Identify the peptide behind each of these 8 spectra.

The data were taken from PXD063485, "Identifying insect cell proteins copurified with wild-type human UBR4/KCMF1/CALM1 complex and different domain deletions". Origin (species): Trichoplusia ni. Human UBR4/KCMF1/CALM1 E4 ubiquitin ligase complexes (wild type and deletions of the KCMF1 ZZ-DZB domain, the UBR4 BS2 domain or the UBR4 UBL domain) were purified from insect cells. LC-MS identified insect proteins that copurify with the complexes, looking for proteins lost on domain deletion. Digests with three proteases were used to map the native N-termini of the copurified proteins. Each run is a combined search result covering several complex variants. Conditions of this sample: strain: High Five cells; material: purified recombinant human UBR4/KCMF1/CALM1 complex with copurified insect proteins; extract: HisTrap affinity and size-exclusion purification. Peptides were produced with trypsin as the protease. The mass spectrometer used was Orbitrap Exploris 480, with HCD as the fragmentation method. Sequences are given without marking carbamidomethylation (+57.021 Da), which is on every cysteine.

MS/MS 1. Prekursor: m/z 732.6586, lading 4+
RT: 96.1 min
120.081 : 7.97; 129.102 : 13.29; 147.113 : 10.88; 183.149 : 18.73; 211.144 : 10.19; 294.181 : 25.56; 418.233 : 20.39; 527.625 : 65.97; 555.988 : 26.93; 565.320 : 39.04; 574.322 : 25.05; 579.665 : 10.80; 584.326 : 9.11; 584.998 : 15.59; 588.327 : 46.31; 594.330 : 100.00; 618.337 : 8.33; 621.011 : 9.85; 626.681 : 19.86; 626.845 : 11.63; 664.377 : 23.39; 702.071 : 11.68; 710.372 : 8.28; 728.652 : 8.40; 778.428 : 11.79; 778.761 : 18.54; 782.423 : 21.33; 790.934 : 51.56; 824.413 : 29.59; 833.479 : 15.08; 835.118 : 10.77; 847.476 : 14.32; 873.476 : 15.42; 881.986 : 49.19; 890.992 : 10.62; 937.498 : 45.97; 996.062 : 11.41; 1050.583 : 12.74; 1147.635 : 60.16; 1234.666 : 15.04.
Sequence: RNRQLLAREDTLNISPILNDTSIFK (strong)
Organism: Trichoplusia ni
Assigned peaks: 594.330 = b15^3, 527.625 = b13^3, 1147.635 = y10, 790.934 = b13^2, 881.986 = b15-H2O^2, 937.498 = y8, 565.320 = b14^3, 824.413 = y7, 294.181 = y2, 574.322 = y10^2, 664.377 = b17^3, 782.423 = b13-NH3^2, 418.233 = b10^3, 626.681 = b16^3, 183.149 = internal-PI-CO, 778.761 = b20^3 13C, 1234.666 = y11, 847.476 = b14^2, 129.102 = y1-H2O, 1050.583 = y9, 778.428 = b20^3, 702.071 = b18^3, 626.845 = b10^2, 996.062 = b17^2, 147.113 = y1, 890.992 = b15^2, 211.144 = internal-PI, 618.337 = b10-NH3^2, 710.372 = y6, 120.081 = immonium F

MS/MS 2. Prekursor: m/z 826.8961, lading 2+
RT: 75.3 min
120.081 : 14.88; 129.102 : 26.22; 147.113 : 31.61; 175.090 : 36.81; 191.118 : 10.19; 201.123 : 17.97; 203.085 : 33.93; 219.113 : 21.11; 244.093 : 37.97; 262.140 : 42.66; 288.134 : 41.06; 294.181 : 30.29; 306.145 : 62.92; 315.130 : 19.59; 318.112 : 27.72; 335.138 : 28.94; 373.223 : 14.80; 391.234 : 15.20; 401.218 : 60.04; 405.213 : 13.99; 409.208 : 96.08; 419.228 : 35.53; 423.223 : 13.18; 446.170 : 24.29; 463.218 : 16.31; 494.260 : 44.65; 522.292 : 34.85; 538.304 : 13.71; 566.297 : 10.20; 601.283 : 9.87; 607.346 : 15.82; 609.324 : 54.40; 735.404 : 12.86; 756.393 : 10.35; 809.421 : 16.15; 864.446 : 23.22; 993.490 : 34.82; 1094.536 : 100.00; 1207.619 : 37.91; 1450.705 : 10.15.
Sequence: MADQLTEEQIAEFK (very strong)
Organism: Trichoplusia ni
Assigned peaks: 1094.536 = y9, 494.260 = y4, 244.093 = internal-DQ, 1207.619 = y10, 175.090 = a2, 993.490 = y8, 203.085 = b2, 147.113 = y1, 294.181 = y2, 318.112 = b3, 129.102 = y1-H2O, 446.170 = b4, 864.446 = y7, 315.130 = internal-ADQ, 607.346 = y5, 120.081 = immonium F, 405.213 = y3-H2O, 423.223 = y3, 735.404 = y6, 1450.705 = y12

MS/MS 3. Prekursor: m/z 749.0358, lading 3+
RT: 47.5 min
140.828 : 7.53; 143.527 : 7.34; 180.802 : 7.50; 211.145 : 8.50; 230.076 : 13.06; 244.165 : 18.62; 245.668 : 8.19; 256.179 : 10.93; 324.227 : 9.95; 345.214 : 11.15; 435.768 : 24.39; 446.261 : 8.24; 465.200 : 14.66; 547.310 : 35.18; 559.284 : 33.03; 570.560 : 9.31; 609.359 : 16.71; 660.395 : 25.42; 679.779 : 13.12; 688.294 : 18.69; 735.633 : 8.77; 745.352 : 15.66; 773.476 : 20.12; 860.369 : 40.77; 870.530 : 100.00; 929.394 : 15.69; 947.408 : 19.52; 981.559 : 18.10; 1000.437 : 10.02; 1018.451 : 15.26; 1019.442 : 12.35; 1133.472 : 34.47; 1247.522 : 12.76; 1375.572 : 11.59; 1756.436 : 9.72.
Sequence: VRTSDGEDSADNQPLITTTPK (very strong)
Organism: Trichoplusia ni
Assigned peaks: 870.530 = y8, 860.369 = b8, 547.310 = y5, 1133.472 = b11, 559.284 = b5, 660.395 = y6, 435.768 = y8^2, 773.476 = y7, 947.408 = b9, 688.294 = b13^2, 244.165 = y2, 981.559 = y9-NH3, 929.394 = b9-H2O, 745.352 = b7, 1018.451 = b10, 465.200 = b9-H2O^2, 679.779 = b13-NH3^2, 230.076 = internal-DN, 1247.522 = b12, 1375.572 = b13, 345.214 = y3, 256.179 = b2, 1000.437 = b10-H2O, 324.227 = internal-PLI, 211.145 = internal-PL, 446.261 = y4

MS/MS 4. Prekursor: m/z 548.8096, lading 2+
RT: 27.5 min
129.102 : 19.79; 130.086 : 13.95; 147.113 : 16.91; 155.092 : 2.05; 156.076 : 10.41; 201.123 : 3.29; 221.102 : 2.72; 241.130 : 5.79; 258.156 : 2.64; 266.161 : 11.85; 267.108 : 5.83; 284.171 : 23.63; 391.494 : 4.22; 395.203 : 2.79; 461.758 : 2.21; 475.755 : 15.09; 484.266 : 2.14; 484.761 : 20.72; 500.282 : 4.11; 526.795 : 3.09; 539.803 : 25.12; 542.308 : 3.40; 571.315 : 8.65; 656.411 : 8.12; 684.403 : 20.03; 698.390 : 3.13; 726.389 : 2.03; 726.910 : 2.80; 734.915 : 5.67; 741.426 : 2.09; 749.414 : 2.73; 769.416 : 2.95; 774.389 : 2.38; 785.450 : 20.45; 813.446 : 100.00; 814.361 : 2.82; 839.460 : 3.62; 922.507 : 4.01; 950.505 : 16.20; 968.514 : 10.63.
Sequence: TRLEALEHK (very strong)
Organism: Trichoplusia ni
Assigned peaks: 813.446 = b7, 539.803 = precursor-H2O^2, 284.171 = y2, 785.450 = a7, 684.403 = b6, 129.102 = y1-H2O, 147.113 = y1, 950.505 = b8, 475.755 = b8^2, 130.086 = y1-NH3, 266.161 = y2-H2O, 571.315 = b5, 656.411 = a6, 267.108 = internal-EH, 241.130 = b2-NH3, 500.282 = b4, 922.507 = a8, 839.460 = y7, 395.203 = y3-H2O, 258.156 = b2

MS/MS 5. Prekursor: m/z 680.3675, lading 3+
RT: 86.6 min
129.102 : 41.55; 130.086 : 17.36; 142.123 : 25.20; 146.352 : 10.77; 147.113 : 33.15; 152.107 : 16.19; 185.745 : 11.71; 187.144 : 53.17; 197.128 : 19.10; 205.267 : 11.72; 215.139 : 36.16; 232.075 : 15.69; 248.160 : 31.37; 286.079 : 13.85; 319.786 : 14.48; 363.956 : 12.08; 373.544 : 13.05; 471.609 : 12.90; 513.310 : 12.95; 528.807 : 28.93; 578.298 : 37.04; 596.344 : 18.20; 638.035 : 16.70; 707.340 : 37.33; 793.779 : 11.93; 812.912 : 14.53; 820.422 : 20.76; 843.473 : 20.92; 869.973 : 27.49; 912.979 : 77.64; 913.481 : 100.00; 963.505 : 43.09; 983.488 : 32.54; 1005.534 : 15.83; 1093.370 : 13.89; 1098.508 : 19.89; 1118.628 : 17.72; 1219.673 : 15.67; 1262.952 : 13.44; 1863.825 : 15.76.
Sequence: LTSLERKIDYLEACVTK (very strong)
Organism: Trichoplusia ni
Assigned peaks: 913.481 = y15^2 13C, 912.979 = y15^2, 187.144 = a2, 963.505 = y16^2, 129.102 = y1-H2O, 707.340 = y6, 578.298 = y5, 215.139 = b2, 147.113 = y1, 983.488 = y8, 248.160 = y2, 528.807 = b9^2, 820.422 = y7, 1098.508 = y9, 197.128 = b2-H2O, 130.086 = y1-NH3, 232.075 = internal-AC, 1219.673 = b10, 812.912 = y13^2, 513.310 = internal-RKID

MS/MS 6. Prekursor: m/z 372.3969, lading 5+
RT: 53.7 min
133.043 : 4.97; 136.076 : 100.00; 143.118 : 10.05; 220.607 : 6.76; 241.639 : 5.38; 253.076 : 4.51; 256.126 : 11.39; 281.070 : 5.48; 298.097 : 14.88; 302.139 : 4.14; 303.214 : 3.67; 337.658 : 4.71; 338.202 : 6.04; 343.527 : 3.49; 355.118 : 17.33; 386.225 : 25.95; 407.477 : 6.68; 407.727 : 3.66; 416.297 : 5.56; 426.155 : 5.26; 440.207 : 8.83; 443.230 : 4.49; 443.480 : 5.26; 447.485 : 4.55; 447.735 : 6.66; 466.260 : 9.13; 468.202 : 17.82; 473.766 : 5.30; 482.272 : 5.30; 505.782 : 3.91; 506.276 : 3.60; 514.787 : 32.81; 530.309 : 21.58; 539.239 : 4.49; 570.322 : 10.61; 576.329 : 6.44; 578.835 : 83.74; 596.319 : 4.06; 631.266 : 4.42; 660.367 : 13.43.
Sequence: ACHGIYPLRDVCIRK (very strong)
Organism: Trichoplusia ni
Assigned peaks: 136.076 = immonium Y, 578.835 = y9^2, 386.225 = y9^3, 530.309 = y8^2, 468.202 = internal-CHGI, 355.118 = internal-CHG, 298.097 = internal-CH, 660.367 = y10^2, 570.322 = y9-NH3^2, 576.329 = y4, 338.202 = y5^2, 416.297 = y3, 473.766 = y7^2, 482.272 = internal-PLRD, 426.155 = b4, 133.043 = immonium C(cam), 539.239 = b5, 303.214 = y2

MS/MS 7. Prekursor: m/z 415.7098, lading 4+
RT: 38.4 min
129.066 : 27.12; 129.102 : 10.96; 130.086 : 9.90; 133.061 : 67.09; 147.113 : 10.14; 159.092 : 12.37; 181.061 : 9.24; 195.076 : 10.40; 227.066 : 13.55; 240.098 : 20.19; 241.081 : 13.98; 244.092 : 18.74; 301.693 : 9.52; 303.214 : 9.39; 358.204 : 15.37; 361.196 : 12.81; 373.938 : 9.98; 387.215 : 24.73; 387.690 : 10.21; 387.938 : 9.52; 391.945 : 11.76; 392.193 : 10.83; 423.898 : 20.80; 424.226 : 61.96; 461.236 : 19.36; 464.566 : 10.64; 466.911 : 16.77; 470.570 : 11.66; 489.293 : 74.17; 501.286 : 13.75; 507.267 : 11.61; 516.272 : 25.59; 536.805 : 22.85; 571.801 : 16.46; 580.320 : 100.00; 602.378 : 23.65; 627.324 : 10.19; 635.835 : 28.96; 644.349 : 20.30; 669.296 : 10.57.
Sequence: DQEQSARNELWRK (very strong)
Organism: Trichoplusia ni
Assigned peaks: 580.320 = y9^2, 489.293 = y3, 635.835 = y10-NH3^2, 387.215 = y9^3, 602.378 = y4, 536.805 = y8^2, 644.349 = y10^2, 244.092 = b2, 571.801 = y9-NH3^2, 358.204 = y8^3, 501.286 = y7^2, 227.066 = b2-NH3, 159.092 = immonium W, 129.102 = y1-H2O, 147.113 = y1, 130.086 = y1-NH3, 301.693 = y4^2, 303.214 = y2

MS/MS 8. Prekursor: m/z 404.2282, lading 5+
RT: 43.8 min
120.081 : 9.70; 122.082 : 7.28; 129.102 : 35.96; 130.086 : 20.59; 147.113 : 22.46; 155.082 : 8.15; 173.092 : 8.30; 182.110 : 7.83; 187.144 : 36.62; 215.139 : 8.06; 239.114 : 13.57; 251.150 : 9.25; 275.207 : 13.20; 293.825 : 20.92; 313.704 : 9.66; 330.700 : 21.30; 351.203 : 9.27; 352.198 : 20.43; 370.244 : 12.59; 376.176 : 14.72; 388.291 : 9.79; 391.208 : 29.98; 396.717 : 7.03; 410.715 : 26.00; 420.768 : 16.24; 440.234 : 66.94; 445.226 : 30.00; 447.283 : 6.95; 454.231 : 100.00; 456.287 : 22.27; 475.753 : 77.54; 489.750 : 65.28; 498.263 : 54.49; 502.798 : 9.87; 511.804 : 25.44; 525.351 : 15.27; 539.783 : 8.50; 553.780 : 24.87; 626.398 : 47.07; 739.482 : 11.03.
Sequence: RSFIRCSAQATITHLKK (very strong)
Organism: Trichoplusia ni
Assigned peaks: 454.231 = b7^2, 489.750 = b8^2, 498.263 = b13^3, 626.398 = y5, 187.144 = internal-TI-CO, 129.102 = y1-H2O, 445.226 = b7-H2O^2, 391.208 = b3, 410.715 = b6^2, 511.804 = y9-NH3^2, 553.780 = b9^2, 147.113 = y1, 456.287 = y8^2, 330.700 = b5^2, 130.086 = y1-NH3, 352.198 = internal-ITH, 420.768 = y7^2, 525.351 = y4, 239.114 = internal-TH, 275.207 = y2, 370.244 = y6^2, 739.482 = y6, 388.291 = y3, 120.081 = immonium F, 313.704 = y5^2, 251.150 = internal-HL, 173.092 = internal-AT, 155.082 = internal-AT-H2O, 215.139 = internal-TI, 447.283 = y8-H2O^2